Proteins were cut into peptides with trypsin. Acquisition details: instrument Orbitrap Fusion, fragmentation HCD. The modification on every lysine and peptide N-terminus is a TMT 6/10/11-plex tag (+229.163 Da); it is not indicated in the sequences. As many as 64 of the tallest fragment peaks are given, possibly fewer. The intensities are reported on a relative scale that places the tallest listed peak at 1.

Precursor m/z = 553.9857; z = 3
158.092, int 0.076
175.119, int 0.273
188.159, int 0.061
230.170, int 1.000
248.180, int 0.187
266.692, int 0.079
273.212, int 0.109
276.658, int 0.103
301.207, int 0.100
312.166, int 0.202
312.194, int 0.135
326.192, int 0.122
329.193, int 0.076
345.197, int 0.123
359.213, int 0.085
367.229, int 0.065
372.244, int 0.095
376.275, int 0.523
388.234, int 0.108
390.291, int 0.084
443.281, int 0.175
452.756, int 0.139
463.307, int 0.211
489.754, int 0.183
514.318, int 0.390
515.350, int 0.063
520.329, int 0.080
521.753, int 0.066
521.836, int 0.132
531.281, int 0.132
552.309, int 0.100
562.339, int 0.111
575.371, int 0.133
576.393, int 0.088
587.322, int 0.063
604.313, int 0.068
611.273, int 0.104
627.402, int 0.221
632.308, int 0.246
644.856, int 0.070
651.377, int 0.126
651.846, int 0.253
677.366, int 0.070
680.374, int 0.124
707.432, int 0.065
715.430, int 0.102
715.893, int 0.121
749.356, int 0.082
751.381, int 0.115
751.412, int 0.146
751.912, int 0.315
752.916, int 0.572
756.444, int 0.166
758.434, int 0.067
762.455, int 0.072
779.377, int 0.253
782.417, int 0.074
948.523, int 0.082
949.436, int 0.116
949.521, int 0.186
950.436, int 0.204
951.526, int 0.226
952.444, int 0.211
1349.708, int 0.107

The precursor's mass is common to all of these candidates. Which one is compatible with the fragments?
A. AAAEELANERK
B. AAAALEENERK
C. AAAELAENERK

B. The b and y ions that match come to 8 for A, 12 for B and 10 for C.

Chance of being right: 0.99
Peak annotations: cleaved tag (230.170) | y2++ (266.692) | a1+ (273.212) | b1+ (301.207) | b2+ (372.244) | y1+ (376.275) | y4++ (388.234) | b3+ (443.281) | y5++ (452.756) | b4+ (514.318) | y2-NH3+ (515.350) | b5+ (627.402) | y9++ (644.856) | y10++ (680.374) | b6+ (756.444) | y4-NH3+ (758.434)